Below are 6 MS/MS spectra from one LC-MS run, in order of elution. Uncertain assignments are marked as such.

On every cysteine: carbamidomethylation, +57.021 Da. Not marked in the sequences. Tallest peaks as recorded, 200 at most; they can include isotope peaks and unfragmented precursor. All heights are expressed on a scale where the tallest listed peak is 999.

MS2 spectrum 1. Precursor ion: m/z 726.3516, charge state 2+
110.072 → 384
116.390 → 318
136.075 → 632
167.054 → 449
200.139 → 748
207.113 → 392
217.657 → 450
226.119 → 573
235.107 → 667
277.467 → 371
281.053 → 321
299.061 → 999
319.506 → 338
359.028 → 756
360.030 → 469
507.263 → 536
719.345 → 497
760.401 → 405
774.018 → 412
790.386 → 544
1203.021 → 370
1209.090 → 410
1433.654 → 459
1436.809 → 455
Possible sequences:
1. SFVNDVAPDGQFR (probable)
Formula: C64H94N18O21; Theoretical neutral mass: 1450.6841 Da; Intensity explained: 22%; Bond coverage: 4 of 12; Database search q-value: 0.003
Matched peaks: 507.263 (y4); 719.345 (y6); 790.386 (y7); 235.107 (b2); 207.113 (a2)

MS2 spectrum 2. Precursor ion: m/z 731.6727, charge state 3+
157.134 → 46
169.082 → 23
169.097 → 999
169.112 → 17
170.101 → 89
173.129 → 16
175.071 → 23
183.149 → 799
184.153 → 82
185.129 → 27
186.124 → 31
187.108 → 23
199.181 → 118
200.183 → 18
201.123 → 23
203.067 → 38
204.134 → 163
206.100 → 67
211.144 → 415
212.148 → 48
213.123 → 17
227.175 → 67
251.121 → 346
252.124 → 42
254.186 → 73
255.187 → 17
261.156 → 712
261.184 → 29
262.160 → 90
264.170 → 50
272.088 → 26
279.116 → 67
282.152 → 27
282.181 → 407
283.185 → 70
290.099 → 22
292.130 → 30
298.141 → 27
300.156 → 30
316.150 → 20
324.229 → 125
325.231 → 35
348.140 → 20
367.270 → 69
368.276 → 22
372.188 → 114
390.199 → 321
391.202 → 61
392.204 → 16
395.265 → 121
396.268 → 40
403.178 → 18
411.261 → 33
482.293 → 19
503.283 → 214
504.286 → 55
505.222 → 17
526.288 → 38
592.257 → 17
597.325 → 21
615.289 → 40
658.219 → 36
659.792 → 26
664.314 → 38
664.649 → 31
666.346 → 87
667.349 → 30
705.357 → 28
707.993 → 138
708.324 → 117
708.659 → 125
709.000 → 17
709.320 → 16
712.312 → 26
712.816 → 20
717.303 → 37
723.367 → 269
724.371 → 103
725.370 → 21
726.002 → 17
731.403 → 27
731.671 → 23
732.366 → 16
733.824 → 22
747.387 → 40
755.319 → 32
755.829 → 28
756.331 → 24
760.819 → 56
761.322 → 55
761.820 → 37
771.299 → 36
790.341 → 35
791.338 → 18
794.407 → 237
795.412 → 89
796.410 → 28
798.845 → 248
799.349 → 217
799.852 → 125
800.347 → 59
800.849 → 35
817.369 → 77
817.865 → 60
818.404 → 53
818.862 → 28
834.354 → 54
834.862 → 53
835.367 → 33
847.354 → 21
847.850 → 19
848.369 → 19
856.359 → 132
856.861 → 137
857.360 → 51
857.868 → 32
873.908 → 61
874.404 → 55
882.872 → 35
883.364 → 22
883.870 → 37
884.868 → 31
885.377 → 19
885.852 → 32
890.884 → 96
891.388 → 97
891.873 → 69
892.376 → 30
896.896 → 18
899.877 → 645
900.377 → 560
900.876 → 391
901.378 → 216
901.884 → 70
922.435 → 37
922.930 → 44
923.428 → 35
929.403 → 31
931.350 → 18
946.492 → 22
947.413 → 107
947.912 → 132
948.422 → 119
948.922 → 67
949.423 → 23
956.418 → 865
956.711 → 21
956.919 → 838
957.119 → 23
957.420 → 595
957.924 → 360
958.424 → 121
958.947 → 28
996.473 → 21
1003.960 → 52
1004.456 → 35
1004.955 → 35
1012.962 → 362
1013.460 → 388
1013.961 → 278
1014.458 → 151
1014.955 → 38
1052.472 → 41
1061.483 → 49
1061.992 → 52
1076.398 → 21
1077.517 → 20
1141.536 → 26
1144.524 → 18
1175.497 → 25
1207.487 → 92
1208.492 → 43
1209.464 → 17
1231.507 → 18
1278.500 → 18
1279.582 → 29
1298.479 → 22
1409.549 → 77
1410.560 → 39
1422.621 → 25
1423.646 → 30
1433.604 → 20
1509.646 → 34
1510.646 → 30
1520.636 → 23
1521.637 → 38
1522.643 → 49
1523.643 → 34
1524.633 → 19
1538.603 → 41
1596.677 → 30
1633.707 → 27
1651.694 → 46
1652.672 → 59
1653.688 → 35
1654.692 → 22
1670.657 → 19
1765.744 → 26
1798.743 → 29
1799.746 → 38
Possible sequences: not identified

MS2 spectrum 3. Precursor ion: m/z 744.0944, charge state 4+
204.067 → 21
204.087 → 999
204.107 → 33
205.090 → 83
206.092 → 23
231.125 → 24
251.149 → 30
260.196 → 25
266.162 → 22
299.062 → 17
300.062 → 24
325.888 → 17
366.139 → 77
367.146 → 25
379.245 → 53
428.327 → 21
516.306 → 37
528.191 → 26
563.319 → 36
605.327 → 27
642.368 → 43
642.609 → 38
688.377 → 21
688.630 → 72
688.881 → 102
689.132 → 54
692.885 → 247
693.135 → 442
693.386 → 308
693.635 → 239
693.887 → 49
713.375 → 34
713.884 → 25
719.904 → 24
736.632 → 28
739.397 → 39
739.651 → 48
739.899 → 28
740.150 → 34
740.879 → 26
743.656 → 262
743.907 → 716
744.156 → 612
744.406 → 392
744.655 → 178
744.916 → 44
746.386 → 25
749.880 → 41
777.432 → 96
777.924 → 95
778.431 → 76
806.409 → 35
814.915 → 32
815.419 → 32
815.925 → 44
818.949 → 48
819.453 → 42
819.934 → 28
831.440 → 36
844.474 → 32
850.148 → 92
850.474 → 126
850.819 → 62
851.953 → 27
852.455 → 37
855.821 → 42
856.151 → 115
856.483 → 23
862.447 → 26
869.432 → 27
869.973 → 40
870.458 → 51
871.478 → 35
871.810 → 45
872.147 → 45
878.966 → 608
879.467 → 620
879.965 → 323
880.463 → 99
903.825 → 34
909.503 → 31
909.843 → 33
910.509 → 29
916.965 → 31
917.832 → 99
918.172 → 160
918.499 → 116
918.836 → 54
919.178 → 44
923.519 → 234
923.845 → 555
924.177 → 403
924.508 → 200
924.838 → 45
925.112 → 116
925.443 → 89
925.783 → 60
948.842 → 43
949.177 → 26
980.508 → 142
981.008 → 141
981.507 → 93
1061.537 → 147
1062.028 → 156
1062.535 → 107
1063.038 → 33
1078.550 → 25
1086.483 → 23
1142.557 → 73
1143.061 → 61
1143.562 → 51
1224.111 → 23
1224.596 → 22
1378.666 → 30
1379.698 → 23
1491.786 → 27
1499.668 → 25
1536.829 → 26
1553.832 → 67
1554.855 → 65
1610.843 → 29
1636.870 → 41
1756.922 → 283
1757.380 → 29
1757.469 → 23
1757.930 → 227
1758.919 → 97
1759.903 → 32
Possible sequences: no reliable match

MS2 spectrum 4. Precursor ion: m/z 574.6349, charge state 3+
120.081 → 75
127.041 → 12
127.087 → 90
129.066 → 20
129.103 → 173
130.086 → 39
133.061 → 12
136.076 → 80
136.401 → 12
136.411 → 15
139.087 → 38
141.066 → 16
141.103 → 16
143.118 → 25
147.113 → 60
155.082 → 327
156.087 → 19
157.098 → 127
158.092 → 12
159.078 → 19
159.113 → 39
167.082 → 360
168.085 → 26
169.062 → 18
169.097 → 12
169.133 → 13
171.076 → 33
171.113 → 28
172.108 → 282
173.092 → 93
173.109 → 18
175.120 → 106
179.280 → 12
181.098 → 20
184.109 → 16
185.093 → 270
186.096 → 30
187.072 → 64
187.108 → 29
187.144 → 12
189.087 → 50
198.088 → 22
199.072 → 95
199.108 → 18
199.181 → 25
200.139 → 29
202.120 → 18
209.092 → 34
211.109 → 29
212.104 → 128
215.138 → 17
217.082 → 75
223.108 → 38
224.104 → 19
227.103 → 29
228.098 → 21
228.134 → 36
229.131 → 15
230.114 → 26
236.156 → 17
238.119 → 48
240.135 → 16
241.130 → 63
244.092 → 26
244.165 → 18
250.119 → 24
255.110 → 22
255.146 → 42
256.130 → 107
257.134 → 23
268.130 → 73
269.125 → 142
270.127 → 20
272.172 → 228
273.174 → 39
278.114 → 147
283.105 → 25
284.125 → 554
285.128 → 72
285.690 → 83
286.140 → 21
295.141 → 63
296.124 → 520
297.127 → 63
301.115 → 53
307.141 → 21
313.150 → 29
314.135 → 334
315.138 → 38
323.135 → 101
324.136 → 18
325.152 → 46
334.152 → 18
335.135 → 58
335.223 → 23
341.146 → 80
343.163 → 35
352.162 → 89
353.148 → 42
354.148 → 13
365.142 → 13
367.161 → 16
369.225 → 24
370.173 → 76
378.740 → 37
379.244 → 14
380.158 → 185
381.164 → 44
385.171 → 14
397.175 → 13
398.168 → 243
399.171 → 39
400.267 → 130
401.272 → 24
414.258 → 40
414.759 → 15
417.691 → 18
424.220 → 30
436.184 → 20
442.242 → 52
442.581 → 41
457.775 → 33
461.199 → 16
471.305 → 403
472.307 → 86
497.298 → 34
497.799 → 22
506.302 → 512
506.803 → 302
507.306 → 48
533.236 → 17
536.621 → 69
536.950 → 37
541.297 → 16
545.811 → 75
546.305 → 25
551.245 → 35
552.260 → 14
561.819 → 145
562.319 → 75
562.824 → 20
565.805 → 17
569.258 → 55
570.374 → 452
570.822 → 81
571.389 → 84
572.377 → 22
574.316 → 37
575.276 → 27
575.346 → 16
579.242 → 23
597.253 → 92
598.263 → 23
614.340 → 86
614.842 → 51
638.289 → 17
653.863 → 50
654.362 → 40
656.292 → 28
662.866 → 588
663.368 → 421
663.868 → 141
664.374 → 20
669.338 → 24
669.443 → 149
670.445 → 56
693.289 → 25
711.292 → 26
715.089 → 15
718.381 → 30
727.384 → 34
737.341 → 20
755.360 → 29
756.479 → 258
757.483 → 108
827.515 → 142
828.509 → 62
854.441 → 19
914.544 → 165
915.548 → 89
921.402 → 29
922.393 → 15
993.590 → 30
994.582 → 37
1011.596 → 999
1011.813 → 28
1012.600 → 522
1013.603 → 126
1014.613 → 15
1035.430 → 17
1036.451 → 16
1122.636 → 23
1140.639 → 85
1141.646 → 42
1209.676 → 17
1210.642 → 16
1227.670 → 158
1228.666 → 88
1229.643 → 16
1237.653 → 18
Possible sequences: unknown

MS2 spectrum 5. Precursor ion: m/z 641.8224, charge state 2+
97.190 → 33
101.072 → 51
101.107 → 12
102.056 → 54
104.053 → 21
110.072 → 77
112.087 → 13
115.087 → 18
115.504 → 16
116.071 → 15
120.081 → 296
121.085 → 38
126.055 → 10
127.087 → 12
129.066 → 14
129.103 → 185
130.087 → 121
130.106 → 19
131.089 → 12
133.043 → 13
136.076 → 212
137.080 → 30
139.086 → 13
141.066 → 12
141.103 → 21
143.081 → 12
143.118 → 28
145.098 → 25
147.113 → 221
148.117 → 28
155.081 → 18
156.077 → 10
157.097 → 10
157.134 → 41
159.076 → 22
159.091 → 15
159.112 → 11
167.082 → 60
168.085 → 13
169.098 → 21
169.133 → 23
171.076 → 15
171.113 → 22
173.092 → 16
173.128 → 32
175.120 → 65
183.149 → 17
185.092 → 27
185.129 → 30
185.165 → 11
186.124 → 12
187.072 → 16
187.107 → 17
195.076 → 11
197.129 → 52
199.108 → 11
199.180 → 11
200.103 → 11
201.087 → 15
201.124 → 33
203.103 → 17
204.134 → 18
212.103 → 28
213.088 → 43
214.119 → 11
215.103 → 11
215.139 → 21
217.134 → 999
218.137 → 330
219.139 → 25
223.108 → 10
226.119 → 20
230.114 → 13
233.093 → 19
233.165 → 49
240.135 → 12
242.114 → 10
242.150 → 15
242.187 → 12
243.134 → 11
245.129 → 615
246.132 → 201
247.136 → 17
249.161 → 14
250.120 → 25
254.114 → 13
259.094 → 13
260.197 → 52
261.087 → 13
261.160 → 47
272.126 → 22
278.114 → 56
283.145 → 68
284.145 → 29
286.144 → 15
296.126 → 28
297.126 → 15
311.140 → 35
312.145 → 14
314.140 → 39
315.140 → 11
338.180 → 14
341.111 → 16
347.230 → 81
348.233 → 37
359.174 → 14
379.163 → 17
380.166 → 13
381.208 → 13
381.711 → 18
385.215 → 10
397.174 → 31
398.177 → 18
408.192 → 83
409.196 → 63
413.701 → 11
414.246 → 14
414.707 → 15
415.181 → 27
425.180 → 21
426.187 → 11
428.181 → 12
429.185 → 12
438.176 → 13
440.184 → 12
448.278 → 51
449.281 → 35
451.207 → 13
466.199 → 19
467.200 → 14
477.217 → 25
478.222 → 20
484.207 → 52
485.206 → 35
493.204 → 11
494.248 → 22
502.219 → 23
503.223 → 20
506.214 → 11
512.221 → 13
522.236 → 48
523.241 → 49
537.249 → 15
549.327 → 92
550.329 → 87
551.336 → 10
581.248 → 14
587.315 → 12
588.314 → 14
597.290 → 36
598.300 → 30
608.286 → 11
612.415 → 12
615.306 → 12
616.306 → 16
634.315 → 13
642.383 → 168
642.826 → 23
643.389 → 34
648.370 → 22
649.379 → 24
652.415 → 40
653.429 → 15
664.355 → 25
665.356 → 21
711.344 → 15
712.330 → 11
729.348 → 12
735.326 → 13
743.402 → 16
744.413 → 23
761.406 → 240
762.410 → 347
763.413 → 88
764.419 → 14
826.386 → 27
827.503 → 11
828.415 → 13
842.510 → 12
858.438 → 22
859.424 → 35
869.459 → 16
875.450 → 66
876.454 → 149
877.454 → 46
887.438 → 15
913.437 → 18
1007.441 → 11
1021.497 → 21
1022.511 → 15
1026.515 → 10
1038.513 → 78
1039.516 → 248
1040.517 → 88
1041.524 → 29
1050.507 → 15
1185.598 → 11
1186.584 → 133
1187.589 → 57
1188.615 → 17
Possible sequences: unassigned

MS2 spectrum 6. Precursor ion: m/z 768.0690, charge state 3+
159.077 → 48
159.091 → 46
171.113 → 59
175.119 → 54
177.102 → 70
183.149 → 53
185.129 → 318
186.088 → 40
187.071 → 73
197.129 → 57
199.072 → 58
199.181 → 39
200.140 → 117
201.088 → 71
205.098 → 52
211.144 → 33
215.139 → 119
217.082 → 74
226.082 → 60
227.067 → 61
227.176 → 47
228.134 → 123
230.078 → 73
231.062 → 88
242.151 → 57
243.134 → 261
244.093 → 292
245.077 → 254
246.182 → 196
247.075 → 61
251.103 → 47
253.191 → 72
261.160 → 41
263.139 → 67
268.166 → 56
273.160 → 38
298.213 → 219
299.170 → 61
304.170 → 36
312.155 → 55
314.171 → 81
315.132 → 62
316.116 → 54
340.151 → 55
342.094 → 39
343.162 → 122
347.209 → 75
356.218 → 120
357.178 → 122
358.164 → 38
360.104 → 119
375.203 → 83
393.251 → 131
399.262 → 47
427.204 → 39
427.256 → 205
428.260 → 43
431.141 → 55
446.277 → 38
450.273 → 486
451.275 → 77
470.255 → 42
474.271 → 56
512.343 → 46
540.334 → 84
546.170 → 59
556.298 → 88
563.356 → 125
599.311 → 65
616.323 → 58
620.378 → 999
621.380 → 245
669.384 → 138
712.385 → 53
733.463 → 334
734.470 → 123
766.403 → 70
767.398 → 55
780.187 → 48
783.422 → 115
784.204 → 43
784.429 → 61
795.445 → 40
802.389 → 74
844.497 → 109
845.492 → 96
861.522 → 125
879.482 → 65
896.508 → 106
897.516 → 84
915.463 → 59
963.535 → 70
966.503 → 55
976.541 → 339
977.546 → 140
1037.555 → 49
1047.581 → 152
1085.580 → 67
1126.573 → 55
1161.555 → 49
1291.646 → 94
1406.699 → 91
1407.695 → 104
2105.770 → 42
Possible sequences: no confident match

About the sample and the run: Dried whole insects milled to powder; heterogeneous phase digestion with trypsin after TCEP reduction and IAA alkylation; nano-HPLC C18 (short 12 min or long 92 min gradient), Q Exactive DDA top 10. The peptides result from digestion with trypsin. MS/MS acquired on Q Exactive HF.